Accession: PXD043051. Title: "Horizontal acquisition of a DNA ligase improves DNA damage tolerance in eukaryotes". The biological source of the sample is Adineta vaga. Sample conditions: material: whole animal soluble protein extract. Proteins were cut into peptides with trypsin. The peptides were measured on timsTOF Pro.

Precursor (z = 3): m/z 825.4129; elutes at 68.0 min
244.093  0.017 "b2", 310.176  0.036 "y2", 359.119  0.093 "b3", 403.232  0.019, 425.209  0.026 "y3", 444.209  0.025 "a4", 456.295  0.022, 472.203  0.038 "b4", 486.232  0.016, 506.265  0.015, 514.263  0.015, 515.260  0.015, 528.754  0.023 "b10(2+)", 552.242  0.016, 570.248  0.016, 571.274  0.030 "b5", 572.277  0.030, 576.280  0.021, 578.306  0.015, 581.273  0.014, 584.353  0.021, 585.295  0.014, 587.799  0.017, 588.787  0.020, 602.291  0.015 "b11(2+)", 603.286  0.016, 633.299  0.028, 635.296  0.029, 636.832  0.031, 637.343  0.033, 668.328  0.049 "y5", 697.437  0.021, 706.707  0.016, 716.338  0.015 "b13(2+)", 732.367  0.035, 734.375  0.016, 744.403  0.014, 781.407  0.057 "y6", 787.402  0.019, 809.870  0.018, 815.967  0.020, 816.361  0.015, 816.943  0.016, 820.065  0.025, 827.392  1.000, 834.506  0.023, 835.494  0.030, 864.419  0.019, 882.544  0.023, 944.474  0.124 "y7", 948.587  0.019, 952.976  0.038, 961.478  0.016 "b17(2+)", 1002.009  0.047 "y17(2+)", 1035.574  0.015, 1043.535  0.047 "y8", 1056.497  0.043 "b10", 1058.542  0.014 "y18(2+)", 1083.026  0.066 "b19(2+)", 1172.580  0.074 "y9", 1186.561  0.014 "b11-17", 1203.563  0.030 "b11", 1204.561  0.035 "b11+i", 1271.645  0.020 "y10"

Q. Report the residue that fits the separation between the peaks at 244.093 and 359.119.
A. A difference of 115.026 is observed; it matches aspartate (D), residue mass 115.027.

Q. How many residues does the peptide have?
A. 21 residues in total.

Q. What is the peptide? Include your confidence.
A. DQDIVGKNDAFVEVYLDKDYK, probability 99%

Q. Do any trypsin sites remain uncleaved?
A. Cleavage did not occur after K7 and K18; the total is 2.